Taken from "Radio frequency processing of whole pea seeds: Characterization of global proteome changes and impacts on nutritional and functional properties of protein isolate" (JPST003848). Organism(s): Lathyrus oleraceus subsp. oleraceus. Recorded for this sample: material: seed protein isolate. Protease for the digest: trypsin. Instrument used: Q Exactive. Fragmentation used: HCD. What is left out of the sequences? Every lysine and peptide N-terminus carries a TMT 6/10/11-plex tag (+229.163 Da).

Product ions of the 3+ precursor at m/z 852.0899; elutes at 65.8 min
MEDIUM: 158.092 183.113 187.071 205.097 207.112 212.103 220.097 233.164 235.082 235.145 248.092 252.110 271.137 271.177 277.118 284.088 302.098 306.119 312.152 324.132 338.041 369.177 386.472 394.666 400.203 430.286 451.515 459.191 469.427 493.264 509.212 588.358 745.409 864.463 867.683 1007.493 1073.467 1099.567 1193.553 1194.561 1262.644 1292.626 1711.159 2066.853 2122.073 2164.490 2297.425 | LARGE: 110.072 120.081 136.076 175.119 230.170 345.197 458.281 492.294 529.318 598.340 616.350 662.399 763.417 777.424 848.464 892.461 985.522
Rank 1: DIASFEDGEVYNHADAVGFIR
Assignment confidence: 99%
Runners-up: -
Chemical formula: C111[13C]4H169N28[15N]O37; Error: +5.5 ppm; Share of listed intensity explained: 79%; Cleavages seen: 16 of 20; Protein: argininosuccinate synthase (KIW84_054050, A0A9D4WWL8); Order not fixed by the main ion series: G8-E9, A16-V17, G18-I20
Explained peaks:
* 110.072 = imm(H)
* 120.081 = imm(F)
* 136.076 = imm(Y)
* 158.092 = y1-NH3
* 175.119 = y1
* 187.071 = internal-GE
* 205.097 = internal-GF
* 230.170 = cleaved tag
* 252.110 = internal-NH
* 271.177 = y2-NH3
* 277.118 = internal-FE
* 284.088 = internal-EDG-H2O
* 302.098 = internal-EDG
* 324.132 = internal-HAD
* 345.197 = b1
* 430.286 = a2
* 458.281 = b2
* 492.294 = y4
* 493.264 = y9 2+
* 529.318 = b3
* 588.358 = a4
* 598.340 = b4-H2O
* 616.350 = b4
* 662.399 = y6
* 745.409 = b5-H2O
* 763.417 = b5
* 777.424 = y7
* 848.464 = y8
* 864.463 = a6
* 892.461 = b6
* 985.522 = y9
* 1007.493 = b7
* 1099.567 = y10
* 1193.553 = b9
* 1194.561 = b9 isotope
* 1292.626 = b10